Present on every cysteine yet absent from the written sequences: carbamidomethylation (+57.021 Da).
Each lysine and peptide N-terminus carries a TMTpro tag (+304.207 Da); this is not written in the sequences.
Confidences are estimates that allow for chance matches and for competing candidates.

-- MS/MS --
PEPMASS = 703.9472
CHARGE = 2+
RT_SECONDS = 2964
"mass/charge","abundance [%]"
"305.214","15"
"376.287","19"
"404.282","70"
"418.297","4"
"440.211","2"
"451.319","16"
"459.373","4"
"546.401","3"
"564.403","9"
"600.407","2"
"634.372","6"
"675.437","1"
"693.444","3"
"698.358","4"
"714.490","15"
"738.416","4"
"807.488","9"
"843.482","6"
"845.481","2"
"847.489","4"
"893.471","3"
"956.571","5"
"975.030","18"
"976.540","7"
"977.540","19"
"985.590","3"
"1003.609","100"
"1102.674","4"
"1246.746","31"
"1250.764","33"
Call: VPVNELK (confident, 99%)
Modifications: only the fixed ones
Chemical formula: C52[13C]14H113N11[15N]4O17
Calculated mass: 1405.8790 Da
Cleavages seen: 5 of 6
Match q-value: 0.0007
Neutral mass: 1405.880 Da
Order taken from the database: P2-V3
Fragment annotation:
mz,ion
305.214,tag ion
376.287,a1
404.282,b1
440.211,PVNE internal
451.319,y1
564.403,y2
600.407,b3
675.437,y3-H2O
693.444,y3
807.488,y4
843.482,b5
956.571,b6
985.590,y6-H2O
1003.609,y6

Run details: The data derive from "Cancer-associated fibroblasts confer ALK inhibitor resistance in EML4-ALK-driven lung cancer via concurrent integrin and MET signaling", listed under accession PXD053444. The sample comes from Homo sapiens. The sample: run type: fraction series; extract: whole proteome (no phospho-enrichment); tmt channels: vehicle (DMSO) or ALK inhibitor (AL1), monoculture or coculture with fibroblasts, 4 replicates each; fraction: 17. Cleavage enzyme: trypsin. Mass spectrometer used: Q Exactive.